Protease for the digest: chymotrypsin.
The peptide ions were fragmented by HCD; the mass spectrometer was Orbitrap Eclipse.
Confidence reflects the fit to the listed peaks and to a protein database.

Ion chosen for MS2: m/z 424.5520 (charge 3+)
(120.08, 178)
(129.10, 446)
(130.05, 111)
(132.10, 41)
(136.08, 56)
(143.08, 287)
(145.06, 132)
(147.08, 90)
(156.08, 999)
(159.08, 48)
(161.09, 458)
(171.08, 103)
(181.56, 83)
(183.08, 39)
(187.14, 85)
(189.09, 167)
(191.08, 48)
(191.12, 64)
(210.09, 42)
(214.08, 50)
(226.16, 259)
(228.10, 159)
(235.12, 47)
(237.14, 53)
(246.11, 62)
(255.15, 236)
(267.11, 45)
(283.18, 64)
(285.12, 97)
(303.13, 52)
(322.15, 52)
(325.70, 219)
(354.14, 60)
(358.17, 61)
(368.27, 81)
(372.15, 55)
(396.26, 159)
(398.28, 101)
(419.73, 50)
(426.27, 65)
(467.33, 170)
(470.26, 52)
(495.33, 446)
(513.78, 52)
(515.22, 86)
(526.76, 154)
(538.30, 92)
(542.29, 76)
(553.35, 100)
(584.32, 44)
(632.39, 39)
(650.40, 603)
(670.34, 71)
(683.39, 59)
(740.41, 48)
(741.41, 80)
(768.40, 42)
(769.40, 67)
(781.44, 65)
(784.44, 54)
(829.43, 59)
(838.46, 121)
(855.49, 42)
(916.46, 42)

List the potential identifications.
TSGSTGMPKGIVH (prob. 0.99)

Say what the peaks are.
145.06,internal SG
156.08,y1
159.08,internal TG
161.09,a2
171.08,b2-H2O
189.09,b2
226.16,internal PK
228.10,b3-H2O
237.14,y2-H2O
246.11,b3
255.15,y2
283.18,internal PKG
303.13,internal GSTG
325.70,y6++
396.26,internal PKGI
398.28,internal KGIV
419.73,y8++
470.26,y9++
495.33,internal PKGIV
513.78,y10++
542.29,y11++
553.35,y5
650.40,y6
781.44,y7
838.46,y8